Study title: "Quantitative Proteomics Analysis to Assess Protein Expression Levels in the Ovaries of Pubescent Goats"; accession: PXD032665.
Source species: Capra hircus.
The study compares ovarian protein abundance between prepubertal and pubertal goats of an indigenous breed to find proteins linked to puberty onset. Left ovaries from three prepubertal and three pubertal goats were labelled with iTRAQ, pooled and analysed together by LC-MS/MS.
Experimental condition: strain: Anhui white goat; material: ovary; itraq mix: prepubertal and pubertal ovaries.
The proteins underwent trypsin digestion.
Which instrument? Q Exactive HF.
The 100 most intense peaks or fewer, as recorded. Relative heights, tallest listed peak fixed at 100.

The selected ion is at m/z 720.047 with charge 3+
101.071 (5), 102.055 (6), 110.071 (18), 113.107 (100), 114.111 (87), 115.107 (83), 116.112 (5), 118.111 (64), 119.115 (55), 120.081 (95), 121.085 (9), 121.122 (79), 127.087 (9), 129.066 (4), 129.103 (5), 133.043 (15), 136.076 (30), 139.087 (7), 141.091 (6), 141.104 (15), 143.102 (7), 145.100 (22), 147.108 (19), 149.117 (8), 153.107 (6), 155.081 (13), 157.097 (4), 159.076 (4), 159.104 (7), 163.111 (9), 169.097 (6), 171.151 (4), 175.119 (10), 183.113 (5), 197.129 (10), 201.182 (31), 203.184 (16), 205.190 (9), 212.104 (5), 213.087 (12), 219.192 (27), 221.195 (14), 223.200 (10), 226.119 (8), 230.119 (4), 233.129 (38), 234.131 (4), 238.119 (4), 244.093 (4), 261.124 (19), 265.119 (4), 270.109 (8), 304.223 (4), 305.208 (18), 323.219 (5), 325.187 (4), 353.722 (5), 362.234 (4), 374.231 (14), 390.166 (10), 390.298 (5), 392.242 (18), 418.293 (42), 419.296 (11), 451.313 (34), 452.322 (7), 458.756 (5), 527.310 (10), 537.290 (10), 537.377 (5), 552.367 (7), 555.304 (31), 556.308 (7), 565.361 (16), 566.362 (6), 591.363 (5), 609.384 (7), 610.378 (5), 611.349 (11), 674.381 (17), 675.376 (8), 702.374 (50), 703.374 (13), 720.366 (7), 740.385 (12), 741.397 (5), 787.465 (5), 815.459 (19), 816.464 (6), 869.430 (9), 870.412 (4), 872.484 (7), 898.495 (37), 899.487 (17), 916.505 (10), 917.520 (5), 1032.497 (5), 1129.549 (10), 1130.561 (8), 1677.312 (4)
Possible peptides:
#1 (itraq8)-SYFLTIPYEEC(cam)K(itraq8)	0.99
Mods: an iTRAQ 8-plex tag on the N-terminus, carbamidomethylation on C11 and an iTRAQ 8-plex tag on K12
Chemical formula: C86[13C]14H152N20[15N]2O28S
Calculated mass: 2157.1278 Da
Backbone bonds with an ion: 11 of 11
Marked peaks: 102.055 -> Imm-E | 113.107 -> reporter | 114.111 -> reporter | 115.107 -> reporter | 116.112 -> reporter | 118.111 -> reporter | 119.115 -> reporter | 121.122 -> reporter | 133.043 -> Imm-C(cam) | 136.076 -> Imm-Y | 390.166 -> int(PYE) | 392.242 -> b1 | 451.313 -> y1 | 527.310 -> a2 | 537.290 -> b2-H2O | 555.304 -> b2 | 556.308 -> b2 13C | 611.349 -> y2 | 674.381 -> a3 | 702.374 -> b3 | 703.374 -> b3 13C | 740.385 -> y3 | 787.465 -> a4 | 815.459 -> b4 | 816.464 -> b4 13C | 869.430 -> y4 | 898.495 -> b5-H2O | 916.505 -> b5 | 1032.497 -> y5 | 1129.549 -> y6 | 1130.561 -> y6 13C